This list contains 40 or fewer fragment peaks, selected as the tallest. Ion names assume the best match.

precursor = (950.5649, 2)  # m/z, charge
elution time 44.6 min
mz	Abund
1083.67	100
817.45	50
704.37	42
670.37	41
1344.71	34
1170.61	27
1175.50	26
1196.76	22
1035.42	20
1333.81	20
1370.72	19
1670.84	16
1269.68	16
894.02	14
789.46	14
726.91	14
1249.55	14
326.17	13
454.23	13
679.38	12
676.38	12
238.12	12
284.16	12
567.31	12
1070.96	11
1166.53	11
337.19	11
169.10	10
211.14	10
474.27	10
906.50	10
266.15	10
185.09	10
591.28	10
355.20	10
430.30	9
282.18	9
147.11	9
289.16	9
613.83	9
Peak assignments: y(11) = 1083.67, b(7) = 817.45, b(6) = 704.37, b(13)-H2O^2 = 670.37, y(12) = 1196.76, y(13) = 1333.81, y(17)^2 = 894.02, a(7) = 789.46, b(14)-H2O^2 = 726.91, b(3) = 326.17, PDIQ internal = 454.23, b(13)^2 = 679.38, a(6) = 676.38, b(5) = 567.31, PA internal = 169.10, b(2) = 211.14, PDIQH internal = 591.28, y(4) = 430.30, LPA internal = 282.18, y(1) = 147.11
What it could be:
  IPDIQHLPATVATIVALK | 0.98
Modifications: none
Chemical formula: C88H150N22O24
Calculated mass: 1899.1193 Da
Share of listed intensity explained: 60%
Residues the ladder does not order: I4-Q5, P8-T13, V15-L17

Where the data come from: Source species: Arabidopsis thaliana. The protease here was trypsin.